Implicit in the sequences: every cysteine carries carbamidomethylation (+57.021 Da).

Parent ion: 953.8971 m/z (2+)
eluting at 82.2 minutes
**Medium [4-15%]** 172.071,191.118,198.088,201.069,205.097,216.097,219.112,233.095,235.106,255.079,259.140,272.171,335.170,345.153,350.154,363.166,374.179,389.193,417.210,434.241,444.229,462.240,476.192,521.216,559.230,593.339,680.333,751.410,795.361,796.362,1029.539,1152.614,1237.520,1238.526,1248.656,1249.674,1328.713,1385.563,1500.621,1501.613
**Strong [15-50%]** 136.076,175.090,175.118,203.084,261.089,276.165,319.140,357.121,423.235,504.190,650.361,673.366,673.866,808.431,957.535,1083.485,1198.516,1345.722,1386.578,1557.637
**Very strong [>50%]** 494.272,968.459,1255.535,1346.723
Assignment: MAFGNMGDDCGTGVAFTR, very high, 99%
Monoisotopic mass: 1905.7808 Da; Specificity: one end was not made by the enzyme
Peak assignments: 172.071 = int. GN, 175.090 = a2, 175.118 = y1, 191.118 = int. AF-CO, 198.088 = int. GTG-H2O, 203.084 = b2, 205.097 = int. FG, 216.097 = int. GTG, 219.112 = int. AF, 259.140 = y2-NH3, 276.165 = y2, 319.140 = int. FGN, 350.154 = b3, 423.235 = y3, 494.272 = y4, 504.190 = b5-NH3, 521.216 = b5, 593.339 = y5, 650.361 = y6, 751.410 = y7, 808.431 = y8, 968.459 = y9, 1083.485 = y10, 1198.516 = y11, 1237.520 = y12-H2O, 1238.526 = y12-H2O isotope, 1255.535 = y12, 1386.578 = y13, 1500.621 = y14, 1501.613 = y14 isotope, 1557.637 = y15

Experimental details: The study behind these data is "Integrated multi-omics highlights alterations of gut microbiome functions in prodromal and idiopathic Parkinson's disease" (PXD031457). Experimental condition: organism: human gut metagenome; material: feces. Digest: trypsin. The measurements were made on Q Exactive HF.